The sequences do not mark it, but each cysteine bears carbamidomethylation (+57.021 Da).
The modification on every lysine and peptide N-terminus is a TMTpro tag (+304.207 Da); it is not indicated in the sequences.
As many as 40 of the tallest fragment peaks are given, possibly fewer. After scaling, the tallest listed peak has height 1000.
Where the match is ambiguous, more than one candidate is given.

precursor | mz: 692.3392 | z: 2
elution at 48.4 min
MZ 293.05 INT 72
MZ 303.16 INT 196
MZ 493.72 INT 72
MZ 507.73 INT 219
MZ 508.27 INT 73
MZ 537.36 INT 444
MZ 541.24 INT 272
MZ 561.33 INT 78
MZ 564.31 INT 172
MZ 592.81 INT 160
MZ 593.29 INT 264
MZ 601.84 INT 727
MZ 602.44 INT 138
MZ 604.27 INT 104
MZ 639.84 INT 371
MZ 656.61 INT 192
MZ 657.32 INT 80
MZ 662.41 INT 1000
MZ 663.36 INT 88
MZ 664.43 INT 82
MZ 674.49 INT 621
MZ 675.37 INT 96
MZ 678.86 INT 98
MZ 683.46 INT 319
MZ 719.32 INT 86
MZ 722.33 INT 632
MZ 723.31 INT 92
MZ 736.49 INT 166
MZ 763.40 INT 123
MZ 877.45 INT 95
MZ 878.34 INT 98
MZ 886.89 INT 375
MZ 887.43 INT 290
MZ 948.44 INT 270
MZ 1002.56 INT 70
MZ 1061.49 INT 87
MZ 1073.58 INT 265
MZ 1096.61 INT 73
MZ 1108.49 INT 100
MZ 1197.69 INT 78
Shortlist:
1. ANATPENAEY 80%
Peaks accounted for: 293.05 = y2-H2O+, 561.33 = b3+, 662.41 = b4+, 663.36 = b4+ isotope, 683.46 = parent-H2O++, 722.33 = y6+, 723.31 = y6+ isotope, 877.45 = y8-NH3+, 1002.56 = b7+, 1073.58 = b8+

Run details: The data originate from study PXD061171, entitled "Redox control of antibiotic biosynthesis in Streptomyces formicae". The analysed material came from Streptomyces formicae. Experimental condition: material: whole-cell biomass; medium: SFM agar; time: 5 days growth. The proteins were cleaved with trypsin. Data were collected with CID fragmentation on Orbitrap Eclipse. MS2 resolution: low (0.5 m/z tolerance).